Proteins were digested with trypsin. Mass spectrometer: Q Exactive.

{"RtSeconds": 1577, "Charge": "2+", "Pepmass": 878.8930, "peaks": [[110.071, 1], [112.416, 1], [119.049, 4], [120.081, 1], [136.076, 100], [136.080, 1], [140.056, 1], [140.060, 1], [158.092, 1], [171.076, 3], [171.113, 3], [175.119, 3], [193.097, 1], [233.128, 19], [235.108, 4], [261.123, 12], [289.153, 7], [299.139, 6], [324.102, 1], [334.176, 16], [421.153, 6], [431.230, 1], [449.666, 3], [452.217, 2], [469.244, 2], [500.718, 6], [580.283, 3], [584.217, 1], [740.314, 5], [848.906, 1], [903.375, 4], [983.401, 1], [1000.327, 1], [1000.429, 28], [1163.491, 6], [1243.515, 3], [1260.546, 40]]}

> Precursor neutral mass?
(m/z − 1.00728) × 2 = 1755.771 Da.

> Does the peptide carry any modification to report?
Yep: carbamidomethylation on C9.

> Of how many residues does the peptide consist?
Residue count: 14.

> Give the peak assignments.
136.076	Y immonium
1260.546	y_10+
1000.429	y_8+
233.128	int(YP-CO)
334.176	b_3+
261.123	int(YP)
421.153	int(PYC[+57.0215])
1163.491	y_9+
500.718	y_8++
740.314	y_6+
903.375	y_7+
171.113	b_2+
175.119	y_1+
1243.515	y_10-NH3+
580.283	y_5+
983.401	y_8-NH3+
158.092	y_1-NH3+
584.217	int(YPYC[+57.0215])
324.102	int(YC[+57.0215])

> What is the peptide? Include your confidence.
LGYYPYPYC[+57.0215]YQGGR (very high)

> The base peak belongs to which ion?
The peak at m/z 136.076 is assigned to Y immonium, which represents the immonium ion of tyrosine.

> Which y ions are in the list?
y1, y5, y6, y7, y8, y9 and y10.